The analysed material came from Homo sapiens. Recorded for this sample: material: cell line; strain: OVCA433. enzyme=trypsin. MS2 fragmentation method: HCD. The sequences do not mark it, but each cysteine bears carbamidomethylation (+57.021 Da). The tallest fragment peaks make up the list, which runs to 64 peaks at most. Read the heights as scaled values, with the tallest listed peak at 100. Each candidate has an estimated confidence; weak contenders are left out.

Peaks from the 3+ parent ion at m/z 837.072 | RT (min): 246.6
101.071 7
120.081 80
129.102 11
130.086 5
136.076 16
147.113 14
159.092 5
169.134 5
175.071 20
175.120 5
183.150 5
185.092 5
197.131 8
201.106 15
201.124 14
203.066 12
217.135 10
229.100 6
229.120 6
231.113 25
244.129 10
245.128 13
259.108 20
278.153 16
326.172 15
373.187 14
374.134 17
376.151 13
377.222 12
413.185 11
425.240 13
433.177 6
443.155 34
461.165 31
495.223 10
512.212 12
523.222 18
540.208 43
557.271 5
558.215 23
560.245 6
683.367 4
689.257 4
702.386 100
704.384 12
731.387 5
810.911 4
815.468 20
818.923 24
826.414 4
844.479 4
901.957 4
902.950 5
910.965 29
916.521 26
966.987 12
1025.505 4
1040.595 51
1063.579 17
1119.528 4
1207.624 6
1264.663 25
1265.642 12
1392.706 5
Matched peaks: y1 = 147.113; y2 = 278.153; y3 = 377.222; y6 = 702.386; y7 = 815.468; y8 = 916.521; y9 = 1063.579; y11 = 1207.624; y12 = 1264.663; y13 = 1392.706; y15^2+ = 818.923; y17^2+ = 910.965; b2 = 259.108; b3 = 374.134; b4 = 461.165; b5 = 558.215; b6 = 689.257; y1-H2O = 129.102; y1-NH3 = 130.086; y17-H2O^2+ = 901.957; b4-H2O = 443.155; b5-H2O = 540.208; a2 = 231.113; internal-DS-CO = 175.071; internal-SP = 185.092; internal-PM-CO = 201.106; internal-LD-CO = 201.124; internal-DS = 203.066; internal-PF-CO = 217.135; internal-PM = 229.100; internal-LD = 229.120; internal-PF = 245.128; internal-PLD = 326.172; internal-PFQ = 373.187; internal-SPMP = 413.185; internal-PLDV = 425.240; internal-PSPFQ = 557.271; immonium Q = 101.071; immonium F = 120.081
Best hit: [Gln->pyro-Glu]-QFDSPMPSPFQGGSFTLPLDVMK
Chance of being right: 90%
Modifications: cyclisation to pyroglutamate on the N-terminus
Molecular formula: C115H169N25O34S2
Calculated mass: 2508.1705 Da
Protein: Microtubule-associated protein 2 (MAP2, P11137)
Position in protein: 308-330
Measured neutral mass: 2508.194 Da
Residues whose order the peaks leave open: Q1-F2, P7-S8, P9-F10, G13-S14, P18-D20